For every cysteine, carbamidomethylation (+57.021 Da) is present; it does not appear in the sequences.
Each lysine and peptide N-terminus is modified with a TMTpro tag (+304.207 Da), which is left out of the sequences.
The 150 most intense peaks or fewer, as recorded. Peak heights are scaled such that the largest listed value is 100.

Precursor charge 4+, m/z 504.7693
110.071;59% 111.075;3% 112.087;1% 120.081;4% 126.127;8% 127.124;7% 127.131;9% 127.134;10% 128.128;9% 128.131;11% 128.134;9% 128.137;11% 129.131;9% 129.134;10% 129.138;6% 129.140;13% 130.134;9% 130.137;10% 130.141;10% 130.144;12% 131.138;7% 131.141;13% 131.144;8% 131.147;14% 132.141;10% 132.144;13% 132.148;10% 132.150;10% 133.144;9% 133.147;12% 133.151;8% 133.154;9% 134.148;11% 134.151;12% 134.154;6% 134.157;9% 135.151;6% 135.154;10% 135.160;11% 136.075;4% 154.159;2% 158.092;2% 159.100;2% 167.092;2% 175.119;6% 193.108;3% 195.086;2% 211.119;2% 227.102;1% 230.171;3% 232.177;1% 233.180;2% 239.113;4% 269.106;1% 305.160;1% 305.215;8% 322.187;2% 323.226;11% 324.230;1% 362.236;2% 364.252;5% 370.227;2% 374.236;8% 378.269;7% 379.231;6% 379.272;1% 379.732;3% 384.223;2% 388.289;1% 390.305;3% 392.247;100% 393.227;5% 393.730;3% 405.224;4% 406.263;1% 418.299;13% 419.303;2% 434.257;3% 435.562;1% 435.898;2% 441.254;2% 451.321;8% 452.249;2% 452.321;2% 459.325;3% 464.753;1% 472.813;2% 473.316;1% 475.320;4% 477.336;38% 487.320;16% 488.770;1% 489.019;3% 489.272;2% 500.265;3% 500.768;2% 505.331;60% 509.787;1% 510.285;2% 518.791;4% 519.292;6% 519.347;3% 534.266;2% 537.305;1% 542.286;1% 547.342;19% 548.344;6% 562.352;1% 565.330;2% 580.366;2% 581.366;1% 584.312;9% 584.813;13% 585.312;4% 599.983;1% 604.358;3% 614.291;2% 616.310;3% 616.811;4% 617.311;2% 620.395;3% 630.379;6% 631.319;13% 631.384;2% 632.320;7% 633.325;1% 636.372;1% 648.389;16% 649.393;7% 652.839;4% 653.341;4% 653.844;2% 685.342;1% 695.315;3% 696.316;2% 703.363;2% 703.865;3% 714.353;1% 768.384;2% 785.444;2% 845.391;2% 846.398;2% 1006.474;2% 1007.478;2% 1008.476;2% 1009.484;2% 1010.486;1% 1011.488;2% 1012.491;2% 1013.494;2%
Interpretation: ELTHMEYDLEK
Posterior probability: 95%
PTMs: only the fixed ones
Chemical formula: C77[13C]14H144N16[15N]4O28S
Explained intensity: 53%
Cleavages seen: 6 of 10
Protein match: Dystonin (DST, Q03001)
Residues: 3256-3266
Precursor neutral mass: 2015.048 Da
Peak labels: H immonium 110.071 | H immonium 13C 111.075 | tag reporter 126.127 | tag reporter 127.124 | tag reporter 127.131 | tag reporter 127.134 | tag reporter 128.128 | tag reporter 128.131 | tag reporter 128.134 | tag reporter 128.137 | tag reporter 129.131 | tag reporter 129.134 | tag reporter 129.138 | tag reporter 129.140 | tag reporter 130.134 | tag reporter 130.137 | tag reporter 130.141 | tag reporter 130.144 | tag reporter 131.138 | tag reporter 131.141 | tag reporter 131.144 | tag reporter 131.147 | tag reporter 132.141 | tag reporter 132.144 | tag reporter 132.148 | tag reporter 132.150 | tag reporter 133.144 | tag reporter 133.147 | tag reporter 133.151 | tag reporter 133.154 | tag reporter 134.148 | tag reporter 134.151 | tag reporter 134.154 | tag reporter 134.157 | tag reporter 135.151 | tag reporter 135.154 | tag reporter 135.160 | Y immonium 136.075 | cleaved tag 305.215 | b4-H2O 2+ 384.223 | b4 2+ 393.227 | b4 2+ 13C 393.730 | a1 406.263 | b1 434.257 | y1 451.321 | y1 13C 452.321 | parent-H2O 4+ 500.265 | a2 519.347 | b2 547.342 | b2 13C 548.344 | y2-H2O 562.352 | y2 580.366 | y2 13C 581.366 | y7 2+ 616.310 | y7 2+ 13C 616.811 | y7 2+ 13C2 617.311 | a3 620.395 | b3-H2O 630.379 | b3-H2O 13C 631.384 | b3 648.389 | b3 13C 649.393 | b4 785.444

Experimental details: Sample source (organism): Homo sapiens. The sample: material: cells. The protease here was trypsin. For these spectra the fragmentation method was HCD.